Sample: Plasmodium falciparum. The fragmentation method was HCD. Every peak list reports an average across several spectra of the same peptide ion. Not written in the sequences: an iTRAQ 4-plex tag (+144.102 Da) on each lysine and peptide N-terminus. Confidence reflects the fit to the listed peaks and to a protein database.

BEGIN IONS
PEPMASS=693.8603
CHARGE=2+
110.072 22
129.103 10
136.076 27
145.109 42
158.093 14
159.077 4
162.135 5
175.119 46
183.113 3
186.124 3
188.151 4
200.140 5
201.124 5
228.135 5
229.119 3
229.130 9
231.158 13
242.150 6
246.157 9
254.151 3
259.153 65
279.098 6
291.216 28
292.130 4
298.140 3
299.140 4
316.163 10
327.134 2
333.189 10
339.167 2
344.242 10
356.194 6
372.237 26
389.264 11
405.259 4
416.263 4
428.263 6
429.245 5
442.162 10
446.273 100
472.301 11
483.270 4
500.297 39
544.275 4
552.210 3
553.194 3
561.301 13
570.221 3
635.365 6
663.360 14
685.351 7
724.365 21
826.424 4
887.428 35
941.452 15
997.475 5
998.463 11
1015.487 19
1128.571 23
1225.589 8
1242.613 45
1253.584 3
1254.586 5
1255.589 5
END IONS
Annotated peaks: 175.119 (y1); 246.157 (y2); 333.189 (y3); 446.273 (y4); 561.301 (y5); 724.365 (y6); 887.428 (y7); 1015.487 (y8); 1128.571 (y9); 259.153 (b1); 372.237 (b2); 500.297 (b3); 663.360 (b4); 826.424 (b5); 941.452 (b6); 158.093 (y1-NH3); 229.130 (y2-NH3); 316.163 (y3-NH3); 428.263 (y4-H2O); 429.245 (y4-NH3); 544.275 (y5-NH3); 997.475 (y8-H2O); 998.463 (y8-NH3); 483.270 (b3-NH3); 231.158 (a1); 344.242 (a2); 472.301 (a3); 635.365 (a4); 685.351 (parent-NH3(2+)); 159.077 (internal SA); 183.113 (internal LS-H2O); 201.124 (internal LS); 229.119 (internal DL); 242.150 (internal LQ); 279.098 (internal YD); 292.130 (internal QY); 299.140 (internal YY-CO); 327.134 (internal YY); 442.162 (internal YYD); 570.221 (internal QYYD); 136.076 (Imm-Y); 145.109 (cleaved tag)
Possible peptides:
1. NLQYYDLSAR | 99%
Monoisotopic mass: 1385.7061 Da
Share of listed intensity explained: 78%
Bond coverage: 9 of 9